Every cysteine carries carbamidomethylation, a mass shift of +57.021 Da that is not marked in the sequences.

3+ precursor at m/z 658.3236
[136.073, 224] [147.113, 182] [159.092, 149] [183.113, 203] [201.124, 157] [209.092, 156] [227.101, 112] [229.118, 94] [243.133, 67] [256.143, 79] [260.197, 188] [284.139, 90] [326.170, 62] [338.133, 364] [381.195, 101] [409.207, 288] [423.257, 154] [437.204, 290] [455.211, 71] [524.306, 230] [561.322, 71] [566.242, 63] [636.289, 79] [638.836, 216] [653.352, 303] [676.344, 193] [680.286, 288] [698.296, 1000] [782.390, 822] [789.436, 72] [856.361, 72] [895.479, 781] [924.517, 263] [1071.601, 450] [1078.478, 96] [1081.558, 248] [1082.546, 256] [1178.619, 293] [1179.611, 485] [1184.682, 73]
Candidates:
1. EPEVEGGPPWLEETYLK: 99%
Modifications: none | Explained intensity: 70% | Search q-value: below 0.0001 | Order taken from the database: E1-P2, E3-V4, E5-G7
Peaks accounted for: immonium Y 136.073; y1 147.113; immonium W 159.092; internal-EV-28 201.124; b2-18 209.092; b2 227.101; internal-EV 229.118; internal-LE 243.133; internal-PW-28 256.143; y2 260.197; internal-PW 284.139; internal-PEV 326.170; b3-18 338.133; y3 423.257; b4-18 437.204; b4 455.211; y4 524.306; b5-18 566.242; y5 653.352; b7-18 680.286; b7 698.296; y6 782.390; y7 895.479; b10 1078.478; y8 1081.558; y9 1178.619

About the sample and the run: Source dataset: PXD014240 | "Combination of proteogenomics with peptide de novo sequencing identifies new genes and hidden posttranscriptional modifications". This one is from Sordaria macrospora. Conditions of this sample: strain: R19027 (wild type); genotype: wild type; genome: PRJNA391581; material: mycelium; time: 7 days; medium: BMM liquid medium; method: trypsin digestion, pH 8. Proteolysis was carried out with trypsin.